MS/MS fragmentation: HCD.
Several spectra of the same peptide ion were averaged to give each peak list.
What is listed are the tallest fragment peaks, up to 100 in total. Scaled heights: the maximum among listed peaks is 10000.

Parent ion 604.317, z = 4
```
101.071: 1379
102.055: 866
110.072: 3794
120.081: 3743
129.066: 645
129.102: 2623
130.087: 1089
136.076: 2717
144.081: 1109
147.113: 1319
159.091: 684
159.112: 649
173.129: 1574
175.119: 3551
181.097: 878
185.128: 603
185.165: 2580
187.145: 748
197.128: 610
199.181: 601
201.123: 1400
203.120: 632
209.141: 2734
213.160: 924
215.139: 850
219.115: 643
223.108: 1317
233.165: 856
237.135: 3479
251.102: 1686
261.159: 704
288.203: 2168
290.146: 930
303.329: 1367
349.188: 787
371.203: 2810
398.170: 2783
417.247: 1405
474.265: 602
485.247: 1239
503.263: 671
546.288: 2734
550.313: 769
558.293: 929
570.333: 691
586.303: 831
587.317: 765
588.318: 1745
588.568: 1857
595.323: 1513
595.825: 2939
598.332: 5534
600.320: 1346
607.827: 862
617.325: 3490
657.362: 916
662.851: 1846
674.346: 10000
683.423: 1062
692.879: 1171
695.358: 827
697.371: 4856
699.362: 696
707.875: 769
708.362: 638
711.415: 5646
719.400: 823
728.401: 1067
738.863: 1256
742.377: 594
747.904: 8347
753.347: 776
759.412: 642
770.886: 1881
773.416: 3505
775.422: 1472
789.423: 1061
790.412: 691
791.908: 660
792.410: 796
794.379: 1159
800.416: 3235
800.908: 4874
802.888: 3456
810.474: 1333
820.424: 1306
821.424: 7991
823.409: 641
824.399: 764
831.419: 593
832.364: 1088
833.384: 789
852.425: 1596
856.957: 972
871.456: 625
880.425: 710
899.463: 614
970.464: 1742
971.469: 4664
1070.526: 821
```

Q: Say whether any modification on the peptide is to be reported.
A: Yes. Modification entry: deamidation on N3 and oxidation on M15.

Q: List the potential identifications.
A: RVN[Deamidated]GGLLVQDRDLGM[Oxidation]VGAEELR, probability 99%

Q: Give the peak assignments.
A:
mz,ion
674.346,y6
747.904,b14++
821.424,b15++
711.415,b7
598.332,b6
120.081,b2-NH3++
175.119,y1
773.416,y7
617.325,y5
802.888,y14++
371.203,b3
546.288,y4
185.165,internal LV-CO
288.203,y2
770.886,y14-CH4SO++
588.568,precursor-CH4SO++++ isotope
662.851,b12++
588.318,precursor-CH4SO++++
852.425,y15++
417.247,y3
101.071,imm(Q)
820.424,y15-CH4SO++
738.863,y13++
485.247,b5
794.379,y14-NH3++
683.423,a7
213.160,internal LV
102.055,imm(E)
719.400,b13++
570.333,a6
129.066,internal GA
899.463,b17++

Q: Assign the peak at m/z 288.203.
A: Identity of m/z 288.203: y2 - the last 2 residues (LR), charge 1+.

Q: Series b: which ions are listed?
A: b3, b5, b6, b7, b12, b13, b14, b15 and b17.